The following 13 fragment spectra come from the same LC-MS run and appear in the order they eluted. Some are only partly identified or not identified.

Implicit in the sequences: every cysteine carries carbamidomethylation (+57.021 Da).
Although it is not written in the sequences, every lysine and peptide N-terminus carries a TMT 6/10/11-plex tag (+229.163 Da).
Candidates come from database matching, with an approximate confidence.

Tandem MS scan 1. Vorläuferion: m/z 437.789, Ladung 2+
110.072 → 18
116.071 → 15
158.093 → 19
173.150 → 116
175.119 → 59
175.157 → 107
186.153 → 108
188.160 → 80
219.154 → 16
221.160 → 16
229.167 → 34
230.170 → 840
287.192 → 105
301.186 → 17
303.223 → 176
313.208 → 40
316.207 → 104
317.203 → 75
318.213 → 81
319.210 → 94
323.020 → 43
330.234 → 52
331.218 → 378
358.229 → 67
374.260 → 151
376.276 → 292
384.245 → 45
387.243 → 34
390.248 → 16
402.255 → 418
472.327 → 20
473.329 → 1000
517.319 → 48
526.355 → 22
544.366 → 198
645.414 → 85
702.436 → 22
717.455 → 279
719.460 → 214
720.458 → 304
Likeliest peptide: unassigned
Neutral mass: 873.563 Da

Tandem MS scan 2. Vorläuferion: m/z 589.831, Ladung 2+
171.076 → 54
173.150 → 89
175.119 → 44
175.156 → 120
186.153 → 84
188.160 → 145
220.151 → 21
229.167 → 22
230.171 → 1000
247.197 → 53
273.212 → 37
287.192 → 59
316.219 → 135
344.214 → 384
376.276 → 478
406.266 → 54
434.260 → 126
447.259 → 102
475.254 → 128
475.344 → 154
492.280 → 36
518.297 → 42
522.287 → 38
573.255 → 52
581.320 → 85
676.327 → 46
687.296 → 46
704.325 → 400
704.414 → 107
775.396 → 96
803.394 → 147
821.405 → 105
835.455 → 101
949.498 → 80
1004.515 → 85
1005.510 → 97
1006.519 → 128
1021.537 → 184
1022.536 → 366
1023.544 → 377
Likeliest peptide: no peptide assigned
Neutral mass: 1177.647 Da

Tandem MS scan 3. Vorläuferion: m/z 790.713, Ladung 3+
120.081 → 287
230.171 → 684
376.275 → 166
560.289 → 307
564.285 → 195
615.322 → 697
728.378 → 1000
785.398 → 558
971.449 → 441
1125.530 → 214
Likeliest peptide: QAGEPCSFLEPCDHHK (prob. 0.60)
Neutral mass: 2369.117 Da
Fragment annotation: 615.322 -> b4, 230.171 -> whole tag, 971.449 -> y14 2+, 120.081 -> immonium F, 376.275 -> y1

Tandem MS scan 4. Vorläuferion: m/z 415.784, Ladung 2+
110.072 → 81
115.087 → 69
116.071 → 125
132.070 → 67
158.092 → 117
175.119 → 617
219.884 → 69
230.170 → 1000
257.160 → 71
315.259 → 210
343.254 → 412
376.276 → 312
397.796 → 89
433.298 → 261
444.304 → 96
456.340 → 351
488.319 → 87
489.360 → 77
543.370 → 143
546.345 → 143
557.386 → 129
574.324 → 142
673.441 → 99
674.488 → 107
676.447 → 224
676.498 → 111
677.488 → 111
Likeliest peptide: no reliable match
Neutral mass: 829.553 Da

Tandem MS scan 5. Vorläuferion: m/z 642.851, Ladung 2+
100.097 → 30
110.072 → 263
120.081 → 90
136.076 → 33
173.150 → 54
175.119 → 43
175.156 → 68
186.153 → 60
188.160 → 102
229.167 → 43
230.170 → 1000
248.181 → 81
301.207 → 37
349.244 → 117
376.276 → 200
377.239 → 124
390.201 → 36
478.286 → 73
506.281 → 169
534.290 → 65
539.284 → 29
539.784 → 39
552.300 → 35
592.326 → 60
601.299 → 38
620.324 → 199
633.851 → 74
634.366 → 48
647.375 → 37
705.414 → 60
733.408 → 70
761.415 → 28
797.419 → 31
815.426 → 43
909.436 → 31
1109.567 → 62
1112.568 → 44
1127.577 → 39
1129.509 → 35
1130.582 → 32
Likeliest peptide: not identified
Neutral mass: 1283.687 Da

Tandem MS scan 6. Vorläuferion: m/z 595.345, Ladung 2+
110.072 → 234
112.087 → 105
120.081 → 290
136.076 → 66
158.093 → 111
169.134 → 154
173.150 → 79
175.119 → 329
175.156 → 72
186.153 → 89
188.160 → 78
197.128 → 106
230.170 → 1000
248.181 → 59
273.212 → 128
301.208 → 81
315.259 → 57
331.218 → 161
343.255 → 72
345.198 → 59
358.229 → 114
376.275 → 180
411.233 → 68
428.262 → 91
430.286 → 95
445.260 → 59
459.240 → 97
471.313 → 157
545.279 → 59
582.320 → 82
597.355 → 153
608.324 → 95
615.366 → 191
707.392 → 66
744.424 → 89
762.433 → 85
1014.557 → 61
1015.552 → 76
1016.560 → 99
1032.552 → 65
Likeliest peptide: no peptide assigned
Neutral mass: 1188.675 Da

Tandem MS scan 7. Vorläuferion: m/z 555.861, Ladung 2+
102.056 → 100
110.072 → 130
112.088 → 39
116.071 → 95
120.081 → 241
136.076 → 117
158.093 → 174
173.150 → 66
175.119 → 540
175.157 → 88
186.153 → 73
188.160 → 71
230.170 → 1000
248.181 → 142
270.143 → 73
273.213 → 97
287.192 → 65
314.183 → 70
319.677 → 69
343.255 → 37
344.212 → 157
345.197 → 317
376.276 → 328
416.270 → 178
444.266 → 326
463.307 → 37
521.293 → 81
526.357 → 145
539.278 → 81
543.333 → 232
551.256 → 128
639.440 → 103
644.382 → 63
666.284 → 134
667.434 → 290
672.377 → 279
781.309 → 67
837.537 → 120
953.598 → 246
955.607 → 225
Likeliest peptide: GGPLLIGVR (prob. 0.80)
Neutral mass: 1109.707 Da
Fragment annotation: 230.170 -> whole tag, 175.119 -> y1, 667.434 -> b5, 158.093 -> y1-NH3, 344.212 -> b2, 837.537 -> b7, 639.440 -> a5, 314.183 -> y3-NH3, 287.192 -> b1, 112.088 -> immonium R-NH3

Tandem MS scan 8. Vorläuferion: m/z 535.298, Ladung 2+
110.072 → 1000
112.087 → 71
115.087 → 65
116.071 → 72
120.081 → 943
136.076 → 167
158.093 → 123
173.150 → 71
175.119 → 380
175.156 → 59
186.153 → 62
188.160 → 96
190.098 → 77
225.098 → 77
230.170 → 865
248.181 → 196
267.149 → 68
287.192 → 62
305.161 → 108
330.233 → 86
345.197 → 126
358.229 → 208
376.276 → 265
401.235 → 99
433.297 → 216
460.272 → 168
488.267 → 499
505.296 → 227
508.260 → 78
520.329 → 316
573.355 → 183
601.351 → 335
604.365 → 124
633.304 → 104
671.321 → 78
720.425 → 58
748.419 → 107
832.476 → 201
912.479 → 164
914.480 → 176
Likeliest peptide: GNSLFFR (prob. 0.90)
Protein: Mitochondrial carrier homolog 2 (mtch2, Q9PUL9)
Protein positions: 278-284
Neutral mass: 1068.581 Da
Order not fixed by the main ion series: none
Fragment annotation: 120.081 -> immonium F, 230.170 -> whole tag, 488.267 -> b3, 175.119 -> y1, 601.351 -> b4, 573.355 -> a4, 460.272 -> a3, 158.093 -> y1-NH3, 305.161 -> y2-NH3, 748.419 -> b5, 401.235 -> b2, 112.087 -> immonium R-NH3, 287.192 -> b1, 720.425 -> a5

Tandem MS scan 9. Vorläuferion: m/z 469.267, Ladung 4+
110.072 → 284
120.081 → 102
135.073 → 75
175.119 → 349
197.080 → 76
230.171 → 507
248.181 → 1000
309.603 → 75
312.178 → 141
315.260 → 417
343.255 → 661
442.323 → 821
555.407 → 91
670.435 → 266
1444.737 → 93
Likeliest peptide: no confident match
Neutral mass: 1873.039 Da

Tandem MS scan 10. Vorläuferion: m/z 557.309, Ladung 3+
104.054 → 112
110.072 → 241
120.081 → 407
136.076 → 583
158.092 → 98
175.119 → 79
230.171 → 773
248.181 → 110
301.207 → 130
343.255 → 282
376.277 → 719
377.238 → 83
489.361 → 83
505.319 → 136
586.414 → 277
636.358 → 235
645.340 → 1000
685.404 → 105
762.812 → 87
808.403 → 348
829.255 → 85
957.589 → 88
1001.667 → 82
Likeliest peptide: ASAADYLLMEK (prob. 0.95)
Protein: Wu:fj29h11 (wu:fj29h11, A0A0R4IS14)
Protein positions: 753-763
Neutral mass: 1668.905 Da
Order not fixed by the main ion series: S2-D5
Fragment annotation: 645.340 -> b5, 230.171 -> whole tag, 376.277 -> y1, 136.076 -> immonium Y, 808.403 -> b6, 636.358 -> y3, 505.319 -> y2, 301.207 -> b1, 104.054 -> immonium M

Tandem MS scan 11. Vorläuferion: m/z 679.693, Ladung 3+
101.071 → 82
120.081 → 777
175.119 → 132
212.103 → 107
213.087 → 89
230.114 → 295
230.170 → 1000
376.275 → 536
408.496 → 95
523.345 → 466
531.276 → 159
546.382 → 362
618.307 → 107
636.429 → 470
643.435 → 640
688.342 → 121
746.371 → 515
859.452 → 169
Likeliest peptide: WDSQIEDGSFPGKI (prob. 0.90)
Protein: Cytochrome c oxidase subunit (cox6b2, Q7SXM1)
Protein positions: 73-86
Neutral mass: 2036.057 Da
Order not fixed by the main ion series: W1-D2, E6-F10, G12-I14
Fragment annotation: 230.170 -> whole tag, 120.081 -> immonium F, 643.435 -> y4, 746.371 -> b4, 546.382 -> y3, 859.452 -> b5, 531.276 -> b2, 618.307 -> b3, 101.071 -> immonium Q

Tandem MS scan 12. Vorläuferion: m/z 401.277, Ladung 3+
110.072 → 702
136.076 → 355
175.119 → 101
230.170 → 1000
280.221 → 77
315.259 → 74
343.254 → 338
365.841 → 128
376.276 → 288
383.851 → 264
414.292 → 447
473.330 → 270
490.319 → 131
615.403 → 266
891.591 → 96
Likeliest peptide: no confident match
Neutral mass: 1200.809 Da

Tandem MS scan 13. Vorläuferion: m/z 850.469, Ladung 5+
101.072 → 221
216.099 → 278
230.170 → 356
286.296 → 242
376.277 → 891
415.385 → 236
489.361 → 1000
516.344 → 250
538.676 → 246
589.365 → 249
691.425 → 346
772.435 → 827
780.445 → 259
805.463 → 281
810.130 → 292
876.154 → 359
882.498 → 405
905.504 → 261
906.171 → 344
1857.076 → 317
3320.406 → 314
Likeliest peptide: not identified
Neutral mass: 4247.309 Da

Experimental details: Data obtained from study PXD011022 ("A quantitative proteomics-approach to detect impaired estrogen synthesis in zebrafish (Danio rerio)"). The sample analysed here came from Danio rerio. The peptides result from digestion with trypsin. Acquired on Q Exactive.